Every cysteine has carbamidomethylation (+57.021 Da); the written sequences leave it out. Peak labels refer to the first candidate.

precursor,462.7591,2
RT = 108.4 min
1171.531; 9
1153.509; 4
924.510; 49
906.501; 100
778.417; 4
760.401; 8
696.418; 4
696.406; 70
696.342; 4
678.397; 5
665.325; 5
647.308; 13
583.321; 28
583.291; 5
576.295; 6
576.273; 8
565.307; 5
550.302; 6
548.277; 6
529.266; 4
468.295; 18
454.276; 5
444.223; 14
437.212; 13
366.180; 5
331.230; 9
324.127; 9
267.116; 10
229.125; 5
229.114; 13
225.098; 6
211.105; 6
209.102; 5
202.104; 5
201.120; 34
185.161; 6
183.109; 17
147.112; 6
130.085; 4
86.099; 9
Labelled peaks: y1 (147.112); y3 (331.230); y4 (468.295); y5 (583.321); y6 (696.406); b2 (229.114); b6 (665.325); b7 (778.417); y1-NH3 (130.085); y5-H2O (565.307); y6-H2O (678.397); b2-H2O (211.105); b5-H2O (576.273); b6-H2O (647.308); b7-H2O (760.401); a2 (201.120); precursor (924.510); HA internal (209.102); DHA internal (324.127); IDH internal (366.180); IDHA internal (437.212); imm. L/I (86.099)
Putative peptide: EVIDHALK, 0.99
Monoisotopic mass: 923.5076 Da
Precursor error: -4.3 ppm
Explained intensity: 60%
From protein: Peptide methionine sulfoxide reductase MsrA/MsrB (msrAB, O25011)
Residues: 138-145
Protein's organism: Helicobacter pylori
Residues whose order the peaks leave open: E1-V2

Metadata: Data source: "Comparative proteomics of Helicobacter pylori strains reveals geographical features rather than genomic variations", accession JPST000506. Sample details: organism: Helicobacter pylori. Peptides were generated by digestion with trypsin.